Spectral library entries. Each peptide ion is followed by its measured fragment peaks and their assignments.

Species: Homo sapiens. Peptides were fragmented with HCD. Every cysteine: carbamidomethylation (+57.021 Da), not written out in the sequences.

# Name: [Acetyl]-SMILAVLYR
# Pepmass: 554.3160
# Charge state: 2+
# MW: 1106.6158
#m/z rel_int assignment
136.076 0.04 imm(Y)
158.093 0.04 y(1)-NH3
171.114 0.01 internal-AV
172.116 0.01
175.119 0.19 y(1)
185.130 0.02 internal-LA
199.180 0.04 internal-IL-CO
206.093 0.05
215.085 0.01
217.137 0.08 internal-MI-CO
223.064 0.04
227.176 0.02 internal-IL
233.096 0.02 a(2)
239.176 0.01
242.284 0.05
243.080 0.82 b(2)-H2O
245.133 0.03 internal-MI
249.160 0.04 internal-LY-CO
261.091 0.39 b(2)
261.119 0.01
277.155 0.01 internal-LY
278.152 0.01
284.197 0.08 internal-LAV
285.010 0.03
298.213 0.01 internal-ILA
299.060 0.01
321.157 0.13 y(2)-NH3
338.183 0.29 y(2)
338.221 0.01
346.180 0.25 a(3)
355.071 0.20
356.164 0.02 b(3)-H2O
371.103 0.01
374.175 0.55 b(3)
397.285 0.01
434.240 0.08 y(3)-NH3
451.268 0.24 y(3)
464.966 0.01
487.259 0.23 b(4)
506.981 0.01
533.308 0.02 y(4)-NH3
550.336 0.43 y(4)
558.296 0.10 b(5)
604.345 0.01 y(5)-NH3
621.373 0.92 y(5)
734.457 1.00 y(6)
847.543 0.09 y(7)
//
Chance of being right: 99%

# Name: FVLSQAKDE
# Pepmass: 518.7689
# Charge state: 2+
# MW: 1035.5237
#m/z rel_int assignment
110.071 0.02
120.081 0.76 imm(F)
129.066 0.02
129.102 0.21
130.086 0.02
131.118 0.08
136.076 0.03
147.113 0.02
148.060 0.02 y(1)
155.118 0.02
157.133 0.03
173.128 0.02 internal-LS-CO
175.119 0.06
182.092 0.01
185.165 0.03 internal-VL-CO
200.103 0.03 internal-QA
200.139 0.15 internal-AK
201.123 0.03 internal-LS
203.066 0.01
209.103 0.02
213.159 0.02 internal-VL
216.098 0.09 internal-SQ
219.149 1.00 a(2)
227.114 0.10
246.127 0.03
247.144 0.32 b(2)
249.098 0.02
257.095 0.02
263.087 0.03 y(2)
274.122 0.05
280.112 0.05
287.135 0.10 internal-SQA
310.189 0.02
311.171 0.09 internal-LSQ-H2O
315.166 0.03 internal-AKD
318.146 0.02
328.197 0.02 internal-QAK
329.181 0.09 internal-LSQ
338.146 0.02
360.228 0.02 b(3)
372.223 0.02
374.155 0.02 y(3)-NH3
391.182 0.24 y(3)
400.219 0.11 internal-LSQA
408.188 0.01
415.230 0.02 internal-SQAK
426.198 0.03
462.219 0.18 y(4)
528.313 0.02
530.255 0.08
555.241 0.01
572.267 0.05 y(5)-H2O
573.251 0.04 y(5)-NH3
590.278 0.05 y(5)
614.289 0.04
625.330 0.02
636.275 0.02
643.340 0.10
659.297 0.02 y(6)-H2O
677.309 0.24 y(6)
761.354 0.06
772.384 0.05 y(7)-H2O
790.393 0.25 y(7)
889.462 0.03
//
Chance of being right: 99%

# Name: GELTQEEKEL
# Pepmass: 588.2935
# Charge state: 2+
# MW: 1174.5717
#m/z rel_int assignment
129.103 0.36
132.102 0.33 y(1)
141.066 0.10
147.113 0.05
159.077 0.26 a(2)
187.072 0.65 b(2)
201.123 0.10
215.140 0.16 internal-LT
227.103 0.04
229.119 0.06
240.135 0.05
243.134 0.40 y(2)-H2O
261.144 0.06 y(2)
272.160 0.10 a(3)
300.156 0.40 b(3)
356.183 0.05
362.203 0.15
383.194 0.11 b(4)-H2O
387.191 0.04 internal-EEK
389.241 0.23 y(3)
401.204 0.31 b(4)
418.723 0.11
429.714 0.05 y(7)-H2O++
438.718 0.14 y(7)++
486.255 0.22 y(8)-H2O++
495.263 0.39 y(8)++
500.268 0.05 y(4)-H2O
508.752 0.10
513.740 0.10 b(9)-H2O++
516.233 0.04 internal-EEKE
518.283 0.23 y(4)
522.747 0.28 b(9)++
529.265 0.06 b(5)
532.311 0.23
556.293 0.05
560.283 0.05
565.291 0.05
570.287 0.12
570.774 0.06
578.312 0.04
579.292 0.73 precursor-H2O++
629.313 0.10 y(5)-H2O
631.381 0.05
647.325 0.37 y(5)
658.309 0.12 b(6)
677.099 0.04
745.337 0.13
757.385 0.11
758.363 0.22 y(6)-NH3
768.360 0.05
769.343 0.06 b(7)-H2O
775.380 0.45 y(6)
787.341 0.19 b(7)
790.385 0.05
836.443 0.05
840.424 0.05
858.422 0.24 y(7)-H2O
876.434 1.00 y(7)
915.444 0.23 b(8)
971.504 0.04 y(8)-H2O
989.518 0.36 y(8)
1026.482 0.06 b(9)-H2O
1027.471 0.04
1044.484 0.59 b(9)
//
Chance of being right: 99%